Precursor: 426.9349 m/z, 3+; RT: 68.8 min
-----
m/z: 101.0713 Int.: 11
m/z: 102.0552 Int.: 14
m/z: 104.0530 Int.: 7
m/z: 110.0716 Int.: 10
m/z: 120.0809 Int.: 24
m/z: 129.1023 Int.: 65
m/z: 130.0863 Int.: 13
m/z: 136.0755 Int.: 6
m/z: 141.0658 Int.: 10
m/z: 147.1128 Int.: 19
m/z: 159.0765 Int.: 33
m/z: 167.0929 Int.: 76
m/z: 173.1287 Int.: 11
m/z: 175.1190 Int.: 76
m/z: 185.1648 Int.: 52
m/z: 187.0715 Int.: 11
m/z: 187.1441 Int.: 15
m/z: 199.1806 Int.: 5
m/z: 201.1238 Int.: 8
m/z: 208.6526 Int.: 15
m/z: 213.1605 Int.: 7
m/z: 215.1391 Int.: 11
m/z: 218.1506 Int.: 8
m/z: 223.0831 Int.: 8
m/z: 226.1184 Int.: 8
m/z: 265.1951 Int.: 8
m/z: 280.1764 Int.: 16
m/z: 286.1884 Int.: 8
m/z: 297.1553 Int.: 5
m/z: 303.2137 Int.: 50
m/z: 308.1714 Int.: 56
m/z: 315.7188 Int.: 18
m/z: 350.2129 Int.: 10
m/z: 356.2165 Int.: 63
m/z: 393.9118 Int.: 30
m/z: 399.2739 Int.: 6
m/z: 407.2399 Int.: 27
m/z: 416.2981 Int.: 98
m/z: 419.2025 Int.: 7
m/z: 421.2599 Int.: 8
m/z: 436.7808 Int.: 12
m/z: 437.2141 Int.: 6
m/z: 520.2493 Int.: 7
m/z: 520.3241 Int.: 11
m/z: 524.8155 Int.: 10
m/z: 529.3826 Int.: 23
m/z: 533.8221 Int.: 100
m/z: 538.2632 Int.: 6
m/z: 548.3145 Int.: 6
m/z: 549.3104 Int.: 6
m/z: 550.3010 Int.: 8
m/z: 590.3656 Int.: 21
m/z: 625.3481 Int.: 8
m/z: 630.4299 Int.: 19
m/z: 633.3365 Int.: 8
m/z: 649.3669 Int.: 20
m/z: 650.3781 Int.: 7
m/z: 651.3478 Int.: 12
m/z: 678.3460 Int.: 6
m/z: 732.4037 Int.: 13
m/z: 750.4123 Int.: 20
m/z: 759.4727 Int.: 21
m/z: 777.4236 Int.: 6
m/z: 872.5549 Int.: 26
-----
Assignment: VIH[Carbamidomethyl]LETLLKR (90%)
Elemental formula: C58H103N17O15
Calculated mass: 1277.7820 Da
Mass error: +0.7 ppm
Bond coverage: 9 of 9
Precursor neutral mass: 1277.783 Da
Residues the ladder does not order: none
Fragment annotation: E immonium at 102.0552 | H immonium at 110.0716 | y1 at 175.1190 | a2 at 185.1648 | int. TL-CO at 187.1441 | y3++ at 208.6526 | b2 at 213.1605 | int. TL at 215.1391 | y4++ at 265.1951 | int. IH[Carbamidomethyl]-CO at 280.1764 | y2-NH3 at 286.1884 | y2 at 303.2137 | int. IH[Carbamidomethyl] at 308.1714 | y5++ at 315.7188 | y8+++ at 356.2165 | y9+++ at 393.9118 | y3-NH3 at 399.2739 | b3 at 407.2399 | y3 at 416.2981 | int. H[Carbamidomethyl]LE-H2O at 419.2025 | precursor-NH3+++ at 421.2599 | y7++ at 436.7808 | int. H[Carbamidomethyl]LE at 437.2141 | b4 at 520.3241 | y8-H2O++ at 524.8155 | y4 at 529.3826 | y8++ at 533.8221 | int. H[Carbamidomethyl]LET at 538.2632 | int. IH[Carbamidomethyl]LE at 550.3010 | y9++ at 590.3656 | y5 at 630.4299 | b5 at 649.3669 | b6-H2O at 732.4037 | b6 at 750.4123 | y6 at 759.4727 | y7 at 872.5549

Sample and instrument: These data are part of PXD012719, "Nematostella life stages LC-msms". The sample was sourced from Nematostella vectensis. Digested with trypsin. Measured on Q Exactive (HCD).